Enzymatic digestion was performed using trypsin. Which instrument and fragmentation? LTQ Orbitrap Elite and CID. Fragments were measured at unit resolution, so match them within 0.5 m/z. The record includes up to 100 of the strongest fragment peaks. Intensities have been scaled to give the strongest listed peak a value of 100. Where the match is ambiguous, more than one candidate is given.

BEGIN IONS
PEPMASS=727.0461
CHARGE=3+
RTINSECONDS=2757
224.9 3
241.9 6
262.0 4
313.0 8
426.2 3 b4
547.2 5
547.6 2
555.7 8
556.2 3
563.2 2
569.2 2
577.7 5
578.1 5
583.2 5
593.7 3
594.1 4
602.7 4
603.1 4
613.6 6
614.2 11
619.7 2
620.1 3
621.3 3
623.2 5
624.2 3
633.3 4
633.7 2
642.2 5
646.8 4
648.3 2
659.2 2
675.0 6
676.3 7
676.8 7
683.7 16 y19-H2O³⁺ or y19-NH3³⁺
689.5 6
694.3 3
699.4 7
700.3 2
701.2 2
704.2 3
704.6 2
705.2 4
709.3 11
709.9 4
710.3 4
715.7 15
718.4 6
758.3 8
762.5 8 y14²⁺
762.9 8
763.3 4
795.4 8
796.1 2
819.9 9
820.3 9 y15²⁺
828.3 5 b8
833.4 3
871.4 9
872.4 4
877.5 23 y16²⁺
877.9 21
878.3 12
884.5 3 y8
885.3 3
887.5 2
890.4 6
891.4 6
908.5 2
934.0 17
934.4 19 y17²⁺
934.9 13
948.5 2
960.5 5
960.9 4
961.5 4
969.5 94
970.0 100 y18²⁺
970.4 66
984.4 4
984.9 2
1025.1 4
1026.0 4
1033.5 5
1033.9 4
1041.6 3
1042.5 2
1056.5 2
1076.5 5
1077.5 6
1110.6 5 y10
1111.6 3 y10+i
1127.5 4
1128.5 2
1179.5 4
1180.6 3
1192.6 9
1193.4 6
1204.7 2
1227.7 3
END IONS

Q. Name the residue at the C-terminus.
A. It is lysine (K).

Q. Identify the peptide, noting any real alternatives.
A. {"IQAIDDGDLKPEHVSEIATK": 0.99}